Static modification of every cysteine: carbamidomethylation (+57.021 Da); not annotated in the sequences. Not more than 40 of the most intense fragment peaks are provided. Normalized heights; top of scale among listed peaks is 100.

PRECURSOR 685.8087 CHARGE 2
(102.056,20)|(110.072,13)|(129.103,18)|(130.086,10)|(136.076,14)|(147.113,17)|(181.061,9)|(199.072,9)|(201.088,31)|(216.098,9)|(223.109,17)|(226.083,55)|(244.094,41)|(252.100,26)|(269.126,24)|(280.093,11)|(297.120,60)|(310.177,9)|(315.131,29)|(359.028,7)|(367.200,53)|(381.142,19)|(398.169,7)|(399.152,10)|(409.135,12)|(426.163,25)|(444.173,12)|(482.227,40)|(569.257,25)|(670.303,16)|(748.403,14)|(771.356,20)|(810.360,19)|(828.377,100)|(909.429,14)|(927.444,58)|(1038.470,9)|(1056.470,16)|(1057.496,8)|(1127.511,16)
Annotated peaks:
| m/z | ion |
|---|---|
| 147.11 | y1 +K |
| 310.18 | y2 +Y |
| 367.20 | y3 +G |
| 482.23 | y4 +N[Deamidated] |
| 569.26 | y5 +S |
| 670.30 | y6 +T |
| 771.36 | y7 +T |
| 828.38 | y8 +G |
| 927.44 | y9 +V |
| 1127.51 | y11 +AE |
| 244.09 | b2 +EN |
| 315.13 | b3 +A |
| 444.17 | b4 +E |
| 129.10 | y1-H2O |
| 130.09 | y1-NH3 |
| 810.36 | y8-H2O |
| 909.43 | y9-H2O |
| 1038.47 | y10-H2O |
| 226.08 | b2-H2O |
| 297.12 | b3-H2O |
| 426.16 | b4-H2O |
| 102.06 | a1 |
| 216.10 | a2 |
| 201.09 | int(AE) |
| 136.08 | imm. Y |
Peptide matches: {"ENAEVGTTSN[Deamidated]GYK": "99%"}
Modifications: deamidation on N10
Monoisotopic mass: 1369.5998 Da
Precursor error: +2.3 ppm
Intensity explained: 78%
Bond coverage: 11 of 12
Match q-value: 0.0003
Neutral mass: 1369.603 Da
Stretches of unproven order: E1-N2

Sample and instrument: Sample source (organism): Homo sapiens. Salivary proteins methanol/chloroform precipitated, FASP trypsin digestion, C18 desalting; nanoLC C18 (60 min 6-40% acetonitrile gradient) on Q Exactive Orbitrap, top-10 data-dependent acquisition, positive mode. Sample details: material: saliva. The digestion used trypsin. The instrument in this experiment was Q Exactive; ions were fragmented by HCD.